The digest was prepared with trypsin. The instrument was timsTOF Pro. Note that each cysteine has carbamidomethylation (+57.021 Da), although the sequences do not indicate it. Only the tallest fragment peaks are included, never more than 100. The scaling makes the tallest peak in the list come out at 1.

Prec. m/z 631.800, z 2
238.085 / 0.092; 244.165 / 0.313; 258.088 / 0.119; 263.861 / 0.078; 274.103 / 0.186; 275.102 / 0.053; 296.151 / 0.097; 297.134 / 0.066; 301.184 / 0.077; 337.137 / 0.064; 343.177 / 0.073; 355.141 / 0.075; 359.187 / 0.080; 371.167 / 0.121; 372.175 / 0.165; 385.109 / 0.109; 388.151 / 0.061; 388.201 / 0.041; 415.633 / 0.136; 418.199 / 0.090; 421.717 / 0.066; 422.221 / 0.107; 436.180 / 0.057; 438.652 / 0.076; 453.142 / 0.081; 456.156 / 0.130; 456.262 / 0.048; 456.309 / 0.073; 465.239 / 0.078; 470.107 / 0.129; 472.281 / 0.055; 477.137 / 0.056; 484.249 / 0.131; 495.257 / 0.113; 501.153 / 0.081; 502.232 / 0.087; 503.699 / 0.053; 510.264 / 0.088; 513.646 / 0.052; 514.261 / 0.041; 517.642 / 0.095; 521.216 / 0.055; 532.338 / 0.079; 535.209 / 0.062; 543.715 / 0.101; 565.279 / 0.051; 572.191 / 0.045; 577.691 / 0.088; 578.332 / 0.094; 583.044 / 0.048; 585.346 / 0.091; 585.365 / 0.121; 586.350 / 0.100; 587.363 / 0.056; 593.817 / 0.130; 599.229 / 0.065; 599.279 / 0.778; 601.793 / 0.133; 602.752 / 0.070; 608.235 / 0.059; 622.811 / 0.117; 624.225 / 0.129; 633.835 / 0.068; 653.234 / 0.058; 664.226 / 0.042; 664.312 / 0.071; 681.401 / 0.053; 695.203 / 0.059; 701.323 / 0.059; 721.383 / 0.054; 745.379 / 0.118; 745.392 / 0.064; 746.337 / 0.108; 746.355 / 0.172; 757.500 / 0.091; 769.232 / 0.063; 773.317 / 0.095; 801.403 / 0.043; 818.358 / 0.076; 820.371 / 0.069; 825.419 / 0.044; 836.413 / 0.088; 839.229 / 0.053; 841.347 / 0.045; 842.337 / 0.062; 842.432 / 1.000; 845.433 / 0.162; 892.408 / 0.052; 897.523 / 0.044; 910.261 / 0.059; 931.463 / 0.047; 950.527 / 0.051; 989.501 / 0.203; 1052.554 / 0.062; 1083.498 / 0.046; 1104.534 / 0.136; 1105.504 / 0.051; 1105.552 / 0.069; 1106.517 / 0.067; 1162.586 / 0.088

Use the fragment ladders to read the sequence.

Charge 2+ and m/z 631.800 put the neutral mass of the precursor at 1261.585 Da.

y series, read from the C-terminus, starting from water plus a proton (19.018):
y2 244.165: +225.147 = a gap consistent with K + P
y3 359.187: +115.022 = D
y4 472.281: +113.094 = L/I
y5 585.365: +113.084 = L/I
y6 745.392: +160.027 = C(+57.02)
y7 842.432: +97.040 = P
y8 989.501: +147.069 = F
y9 1104.534: +115.033 = D
Step from the last y ion to MH+: 158.06 = a gap consistent with A + S, or G + T

These steps get as far as <gap 158.06>DFPCLLD<gap 225.147>, leaving the gaps open. Any L could be I.

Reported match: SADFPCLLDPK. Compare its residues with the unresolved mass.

SA accounts for the 158.06 gap (calc. 158.069).
PK accounts for the 225.147 gap (calc. 225.148).
The peptide's calculated mass is 1261.601 Da.

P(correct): 99%
Identified fragments:
mz,ion
244.17,y2
274.10,b3
359.19,y3
472.28,y4
495.26,y8^2
502.23,internal CLLD
585.37,y5
599.28,internal PCLLD
622.81,parent-H2O^2
745.39,y6
773.32,b7-H2O
825.42,y7-NH3
842.43,y7
989.50,y8
1104.53,y9